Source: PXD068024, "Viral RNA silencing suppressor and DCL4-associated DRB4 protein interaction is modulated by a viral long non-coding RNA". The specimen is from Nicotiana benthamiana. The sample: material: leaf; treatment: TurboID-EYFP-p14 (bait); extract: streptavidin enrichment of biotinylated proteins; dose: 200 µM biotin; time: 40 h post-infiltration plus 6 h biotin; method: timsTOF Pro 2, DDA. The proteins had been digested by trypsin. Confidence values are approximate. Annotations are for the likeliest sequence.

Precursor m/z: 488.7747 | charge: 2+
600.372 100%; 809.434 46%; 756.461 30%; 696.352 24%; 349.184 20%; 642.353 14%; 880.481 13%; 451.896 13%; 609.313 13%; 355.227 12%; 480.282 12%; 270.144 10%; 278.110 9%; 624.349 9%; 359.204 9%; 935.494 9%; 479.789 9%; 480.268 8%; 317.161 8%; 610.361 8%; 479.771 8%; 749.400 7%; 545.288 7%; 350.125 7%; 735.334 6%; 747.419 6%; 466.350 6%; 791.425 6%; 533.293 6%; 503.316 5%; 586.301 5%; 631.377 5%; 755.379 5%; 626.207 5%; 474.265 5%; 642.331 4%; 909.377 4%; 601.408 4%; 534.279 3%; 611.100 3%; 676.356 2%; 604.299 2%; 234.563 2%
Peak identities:
y5: 503.32
y6 +P: 600.37
y8 +GV: 756.46
b3 +GYG: 278.11
parent-H2O++: 479.77
parent-NH3++: 480.27
internal-PTA: 270.14
Best match: GYGVPTAIAK - 90%
Elemental formula: C45H73N11O13; Error: -4.2 ppm; Neutral mass: 975.535 Da; Residues the ladder does not order: G1-Y2, T6-K10